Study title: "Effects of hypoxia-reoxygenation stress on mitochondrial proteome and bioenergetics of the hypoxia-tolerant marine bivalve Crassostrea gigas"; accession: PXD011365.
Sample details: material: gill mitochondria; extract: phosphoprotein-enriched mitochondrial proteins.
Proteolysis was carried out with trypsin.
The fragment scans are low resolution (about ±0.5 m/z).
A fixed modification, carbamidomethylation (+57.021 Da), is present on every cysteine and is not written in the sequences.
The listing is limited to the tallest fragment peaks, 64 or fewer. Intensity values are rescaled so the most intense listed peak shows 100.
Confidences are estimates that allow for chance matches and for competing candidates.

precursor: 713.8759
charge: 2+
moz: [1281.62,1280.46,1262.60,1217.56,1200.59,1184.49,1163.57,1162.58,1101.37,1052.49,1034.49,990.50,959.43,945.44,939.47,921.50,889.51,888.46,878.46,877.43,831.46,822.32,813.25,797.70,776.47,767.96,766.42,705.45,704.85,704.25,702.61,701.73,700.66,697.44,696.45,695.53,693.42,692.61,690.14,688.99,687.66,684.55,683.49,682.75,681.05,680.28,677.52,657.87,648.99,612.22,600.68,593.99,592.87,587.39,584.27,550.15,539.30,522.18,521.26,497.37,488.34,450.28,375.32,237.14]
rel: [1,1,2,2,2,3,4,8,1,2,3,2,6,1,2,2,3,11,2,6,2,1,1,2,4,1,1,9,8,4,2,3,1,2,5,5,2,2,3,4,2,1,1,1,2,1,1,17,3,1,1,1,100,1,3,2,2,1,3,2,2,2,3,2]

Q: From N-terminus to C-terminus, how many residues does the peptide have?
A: Number of residues: 13.

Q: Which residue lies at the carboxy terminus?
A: K, that is, lysine.

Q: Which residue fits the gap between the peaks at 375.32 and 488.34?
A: It works out to 113.02, which fits leucine or isoleucine (L/I) (residue mass 113.08).

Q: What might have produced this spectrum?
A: ELPQAGDEVIEVK [very high]

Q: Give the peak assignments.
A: y3 (375.32), y4 (488.34), y7 (831.46), y8 (888.46), y9 (959.43), y11 (1184.49), y11^2 (592.87), b5-H2O (521.26), b10-H2O (1034.49), precursor-H2O^2 (704.85), y8 iso1 (889.51)

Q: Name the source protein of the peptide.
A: Tyrosine-protein kinase receptor (CGI_10020838, K1R4P4), residues 2836 to 2848 (shared; other genes: 1).

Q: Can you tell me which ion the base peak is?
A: m/z 592.87 is labelled y11^2, which refers to the last 11 residues (PQAGDEVIEVK), charge 2+.

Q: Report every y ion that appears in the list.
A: y3, y4, y7, y8, y9 and y11.

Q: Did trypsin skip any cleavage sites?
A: No missed sites.